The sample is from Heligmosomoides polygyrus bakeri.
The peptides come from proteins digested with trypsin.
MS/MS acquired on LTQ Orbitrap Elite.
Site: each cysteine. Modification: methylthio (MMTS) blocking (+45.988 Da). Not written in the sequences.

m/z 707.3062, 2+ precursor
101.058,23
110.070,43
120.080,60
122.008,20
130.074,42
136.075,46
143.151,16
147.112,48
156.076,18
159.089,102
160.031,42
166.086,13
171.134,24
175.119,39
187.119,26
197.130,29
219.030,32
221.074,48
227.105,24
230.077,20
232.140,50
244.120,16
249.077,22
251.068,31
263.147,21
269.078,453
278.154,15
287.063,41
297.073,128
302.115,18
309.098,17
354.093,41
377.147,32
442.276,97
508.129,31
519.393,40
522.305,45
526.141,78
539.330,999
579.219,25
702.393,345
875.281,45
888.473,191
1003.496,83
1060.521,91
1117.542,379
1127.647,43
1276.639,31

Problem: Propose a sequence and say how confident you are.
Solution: CFGGDWYPPLGR
Chance of being right: 99%
Alternatives: none

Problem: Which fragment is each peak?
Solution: immonium F 120.080 | a1 122.008 | immonium Y 136.075 | immonium W 159.089 | y1 175.119 | internal-GGD 230.077 | y2 232.140 | a2 269.078 | b2 297.073 | internal-DW 302.115 | b3 354.093 | internal-FGGD 377.147 | y4 442.276 | b5-H2O 508.129 | y5-NH3 522.305 | b5 526.141 | y5 539.330 | y6 702.393 | b7 875.281 | y7 888.473 | y8 1003.496 | y9 1060.521 | y10 1117.542

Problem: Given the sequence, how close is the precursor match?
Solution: The calculated value is m/z 707.3076, and the resulting error is -1.9 ppm.

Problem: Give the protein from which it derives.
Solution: Sushi domain-containing protein (HPBE_LOCUS21300, A0A3P8FZW2), residues 214 to 225.

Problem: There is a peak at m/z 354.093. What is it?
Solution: The signal at m/z 354.093 corresponds to b3, namely the first 3 residues (CFG), charge 1+.